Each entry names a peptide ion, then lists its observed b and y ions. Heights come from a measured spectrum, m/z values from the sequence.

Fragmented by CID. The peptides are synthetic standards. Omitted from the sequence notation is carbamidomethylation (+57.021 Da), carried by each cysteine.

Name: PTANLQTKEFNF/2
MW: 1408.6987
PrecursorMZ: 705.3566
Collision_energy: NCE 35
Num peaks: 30
199.108 1 b2
270.145 8 b3
280.129 38 y2
384.188 40 b4
393.195 2 y6^2
427.198 19 y3
427.740 4 b8^2
457.224 5 y7^2
492.261 15 b9^2
497.272 65 b5
513.766 1 y8^2
556.240 16 y4
565.796 41 b10^2
570.788 2 y9^2
606.306 35 y10^2
622.817 95 b11^2
625.330 76 b6
656.830 5 y11^2
684.335 58 y5
726.378 20 b7
785.383 96 y6
854.473 38 b8
913.441 70 y7
983.516 48 b9
1026.526 30 y8
1130.584 100 b10
1140.568 29 y9
1211.605 44 y10
1244.627 6 b11
1312.653 10 y11

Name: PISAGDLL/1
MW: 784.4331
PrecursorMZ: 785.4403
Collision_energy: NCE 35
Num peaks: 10
245.186 1 y2
298.176 8 b3
369.213 7 b4
417.234 2 y4
426.235 32 b5
488.271 15 y5
541.262 89 b6
575.304 43 y6
654.346 100 b7
688.388 2 y7

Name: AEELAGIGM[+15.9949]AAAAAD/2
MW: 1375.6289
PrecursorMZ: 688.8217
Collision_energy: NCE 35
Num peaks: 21
205.082 12 y2
276.119 16 y3
330.130 20 b3
347.156 24 y4
418.193 28 y5
443.214 36 b4
489.230 56 y6
514.251 64 b5
571.272 48 b6
636.266 16 y7
693.287 20 y8
741.378 8 b8
806.371 20 y9
863.393 100 y10
888.413 20 b9
934.430 48 y11
959.450 16 b10
1030.487 56 b11
1047.514 24 y12
1101.525 40 b12
1172.562 64 b13

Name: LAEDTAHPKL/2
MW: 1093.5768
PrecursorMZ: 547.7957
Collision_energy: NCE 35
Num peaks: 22
185.128 17 b2
260.197 5 y2
283.176 9 y5^2
314.171 7 b3
357.250 75 y3
391.214 3 y7^2
418.201 1 b8^2
429.198 12 b4
455.735 50 y8^2
482.248 31 b9^2
491.254 63 y9^2
494.309 20 y4
530.246 34 b5
565.346 16 y5
601.283 8 b6
666.393 30 y6
738.342 100 b7
781.420 35 y7
835.394 4 b8
910.463 61 y8
963.489 2 b9
981.500 10 y9

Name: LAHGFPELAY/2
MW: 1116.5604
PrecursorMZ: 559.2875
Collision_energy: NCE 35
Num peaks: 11
182.081 11 y1
253.118 10 y2
366.202 3 y3
376.690 1 b7^2
433.232 13 b8^2
468.751 100 b9^2
526.277 9 b5
592.298 8 y5
752.373 7 b7
865.457 25 b8
936.494 42 b9

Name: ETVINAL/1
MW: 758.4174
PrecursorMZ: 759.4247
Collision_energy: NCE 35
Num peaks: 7
317.182 2 y3
330.166 8 b3
430.266 13 y4
443.250 19 b4
529.334 9 y5
557.293 11 b5
628.330 100 b6

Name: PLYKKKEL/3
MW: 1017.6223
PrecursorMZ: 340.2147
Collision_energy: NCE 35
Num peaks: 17
132.102 6 y1
211.144 20 b2
251.655 10 b4^2
259.171 8 y4^2
261.145 1 y2
315.702 6 b5^2
323.218 3 y5^2
374.207 6 b3
379.750 22 b6^2
389.239 13 y3
404.750 77 y6^2
444.271 37 b7^2
461.292 100 y7^2
502.302 5 b4
517.334 11 y4
630.397 2 b5
645.429 3 y5

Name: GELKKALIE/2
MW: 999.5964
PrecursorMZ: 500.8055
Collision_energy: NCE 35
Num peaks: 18
148.060 5 y1
187.071 15 b2
261.145 15 y2
300.155 4 b3
351.231 1 y6^2
370.737 5 b7^2
374.229 1 y3
407.773 100 y7^2
427.279 25 b8^2
445.266 1 y4
472.295 3 y8^2
556.345 3 b5
573.361 17 y5
627.382 8 b6
701.456 17 y6
740.466 23 b7
814.540 9 y7
853.551 16 b8

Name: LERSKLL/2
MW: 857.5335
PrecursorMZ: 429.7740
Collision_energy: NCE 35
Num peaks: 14
132.102 5 y1
243.134 4 b2
245.186 13 y2
307.685 3 b5^2
308.711 6 y5^2
364.227 100 b6^2
373.281 25 y3
399.235 4 b3
460.313 1 y4
486.267 1 b4
614.362 37 b5
616.414 8 y5
727.446 14 b6
745.457 6 y6

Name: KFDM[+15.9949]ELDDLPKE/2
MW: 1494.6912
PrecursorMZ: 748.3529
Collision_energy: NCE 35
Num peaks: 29
276.171 8 b2
358.677 4 y6^2
373.208 29 y3
391.198 7 b3
415.219 5 y7^2
448.197 2 b7^2
479.740 1 y8^2
486.292 22 y4
505.710 6 b8^2
538.233 6 b4
553.258 6 y9^2
562.252 5 b9^2
601.319 73 y5
610.771 14 y10^2
610.779 6 b10^2
667.276 10 b5
674.826 100 b11^2
684.305 29 y11^2
716.346 88 y6
780.360 4 b6
829.430 4 y7
895.387 21 b7
958.473 5 y8
1010.414 35 b8
1105.508 18 y9
1123.498 64 b9
1220.535 19 y10
1348.645 4 b11
1367.604 15 y11